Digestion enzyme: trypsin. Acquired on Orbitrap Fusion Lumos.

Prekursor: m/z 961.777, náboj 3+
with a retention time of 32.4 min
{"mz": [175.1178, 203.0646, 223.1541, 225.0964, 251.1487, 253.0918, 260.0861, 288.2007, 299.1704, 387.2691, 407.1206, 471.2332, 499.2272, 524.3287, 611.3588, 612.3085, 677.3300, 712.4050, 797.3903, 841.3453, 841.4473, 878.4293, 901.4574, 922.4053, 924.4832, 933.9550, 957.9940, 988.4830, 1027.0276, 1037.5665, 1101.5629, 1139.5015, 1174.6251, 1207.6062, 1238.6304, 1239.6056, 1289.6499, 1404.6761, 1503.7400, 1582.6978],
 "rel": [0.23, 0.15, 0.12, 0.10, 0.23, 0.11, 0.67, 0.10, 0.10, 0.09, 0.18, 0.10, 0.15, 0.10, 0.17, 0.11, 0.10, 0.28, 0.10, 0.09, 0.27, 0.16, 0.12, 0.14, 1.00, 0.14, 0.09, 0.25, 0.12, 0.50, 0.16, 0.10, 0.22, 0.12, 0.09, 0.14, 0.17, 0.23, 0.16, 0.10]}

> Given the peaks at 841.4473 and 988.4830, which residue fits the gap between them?
They sit 147.0357 apart, and that matches methionine (M) with oxidation (residue mass 147.0354).

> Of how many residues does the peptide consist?
Its length is 25 residues.

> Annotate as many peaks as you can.
y1 at 175.1178; b2 at 203.0646; b3 at 260.0861; y2 at 288.2007; int(LAN) at 299.1704; y3 at 387.2691; b4 at 407.1206; int(PTYH) at 499.2272; y4 at 524.3287; y5 at 611.3588; int(PTYHL) at 612.3085; y11(2+) at 677.3300; y6 at 712.4050; b8-CH4SO at 841.3453; y7 at 841.4473; y8-CH4SO at 924.4832; y8 at 988.4830; y9-CH4SO at 1037.5665; y9 at 1101.5629; b11-CH4SO at 1139.5015; y10-CH4SO at 1174.6251; y10 at 1238.6304; y11-CH4SO at 1289.6499; y12-CH4SO at 1404.6761; y13-CH4SO at 1503.7400

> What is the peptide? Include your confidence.
SDGM[Oxidation]PTYHLANIVDDHLM[Oxidation]ETSHVIR [99%]

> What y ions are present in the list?
y1, y2, y3, y4, y5, y6, y7, y8, y9, y10 and y11.

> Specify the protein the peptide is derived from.
Glutamate--tRNA ligase (gltX, A5FL73), residues 197 to 221.

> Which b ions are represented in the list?
b2, b3 and b4.

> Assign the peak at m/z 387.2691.
Peak at m/z 387.2691, assigned y3: the last 3 residues (VIR), charge 1+.